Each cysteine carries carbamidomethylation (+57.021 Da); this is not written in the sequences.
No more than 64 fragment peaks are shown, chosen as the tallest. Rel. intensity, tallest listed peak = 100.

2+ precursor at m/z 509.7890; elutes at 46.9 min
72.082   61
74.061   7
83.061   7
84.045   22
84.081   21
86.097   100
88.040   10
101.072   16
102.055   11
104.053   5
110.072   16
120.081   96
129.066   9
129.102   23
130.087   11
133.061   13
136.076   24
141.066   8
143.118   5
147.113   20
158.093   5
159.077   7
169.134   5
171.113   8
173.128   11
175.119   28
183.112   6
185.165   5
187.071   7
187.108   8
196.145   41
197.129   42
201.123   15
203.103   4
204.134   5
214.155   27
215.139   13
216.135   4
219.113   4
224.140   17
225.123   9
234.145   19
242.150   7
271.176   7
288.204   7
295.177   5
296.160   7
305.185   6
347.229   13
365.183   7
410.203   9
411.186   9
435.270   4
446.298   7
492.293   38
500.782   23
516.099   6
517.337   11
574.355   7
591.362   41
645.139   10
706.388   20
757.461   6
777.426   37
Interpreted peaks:
175.12 → y1
288.20 → y2
435.27 → y3
492.29 → y4
591.36 → y5
706.39 → y6
777.43 → y7
242.15 → b2
158.09 → y1-NH3
271.18 → y2-NH3
224.14 → b2-H2O
225.12 → b2-NH3
295.18 → b3-H2O
296.16 → b3-NH3
410.20 → b4-H2O
411.19 → b4-NH3
101.07 → a1
214.16 → a2
500.78 → precursor-H2O 2+
159.08 → internal-AD-CO
187.07 → internal-AD
72.08 → imm(V)
84.05 → imm(Q-NH3)
86.10 → imm(L/I)
88.04 → imm(D)
120.08 → imm(F)
Putative IDs:
1. QLADVGFLR 99%
Modifications: none
Chemical formula: C46H75N13O13
Theoretical neutral mass: 1017.5607 Da
Precursor mass error: +2.7 ppm
Explained intensity: 58%
Bond coverage: 7 of 8
Precursor neutral mass: 1017.563 Da
Order taken from the database: Q1-L2

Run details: Cleaved with trypsin. Fragmentation: HCD.